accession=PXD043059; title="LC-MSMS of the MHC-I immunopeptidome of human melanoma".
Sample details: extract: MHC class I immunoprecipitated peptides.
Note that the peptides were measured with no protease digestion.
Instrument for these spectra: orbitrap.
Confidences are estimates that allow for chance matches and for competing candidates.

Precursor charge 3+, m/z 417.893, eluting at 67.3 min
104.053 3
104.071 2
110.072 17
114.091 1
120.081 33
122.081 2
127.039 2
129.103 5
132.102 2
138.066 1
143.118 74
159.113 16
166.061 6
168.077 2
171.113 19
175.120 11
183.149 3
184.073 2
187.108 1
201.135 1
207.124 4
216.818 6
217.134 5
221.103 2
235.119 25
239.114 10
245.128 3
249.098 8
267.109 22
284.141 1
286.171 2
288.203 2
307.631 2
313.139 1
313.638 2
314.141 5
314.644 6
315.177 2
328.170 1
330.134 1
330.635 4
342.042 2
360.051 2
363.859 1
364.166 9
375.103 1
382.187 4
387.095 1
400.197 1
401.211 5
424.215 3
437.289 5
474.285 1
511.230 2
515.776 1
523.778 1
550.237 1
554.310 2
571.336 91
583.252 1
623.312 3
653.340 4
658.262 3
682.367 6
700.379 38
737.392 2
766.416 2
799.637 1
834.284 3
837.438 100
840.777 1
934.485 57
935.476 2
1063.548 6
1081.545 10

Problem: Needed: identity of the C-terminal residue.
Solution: R = arginine.

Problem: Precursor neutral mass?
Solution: Computed: 1250.657 Da. Method: (m/z − 1.00728) × 3.

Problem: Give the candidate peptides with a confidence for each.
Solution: AVFPHEPWLR (almost certain, 99%)

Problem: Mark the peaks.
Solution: y1 at 175.12, y2 at 288.20, y3 at 474.29, y4 at 571.34, y4++ at 286.17, y5 at 700.38, y6 at 837.44, y7 at 934.49, b2 at 171.11, y4-NH3 at 554.31, y5-H2O at 682.37, y8-H2O at 1063.55, a2 at 143.12, internal PH-CO at 207.12, internal FP-CO at 217.13, internal PH at 235.12, internal HE-CO at 239.11, internal FP at 245.13, internal HE-H2O at 249.10, internal HE at 267.11, internal PW at 284.14, internal FPH at 382.19, internal FPHE at 511.23, internal HEPW at 550.24, imm H at 110.07, imm F at 120.08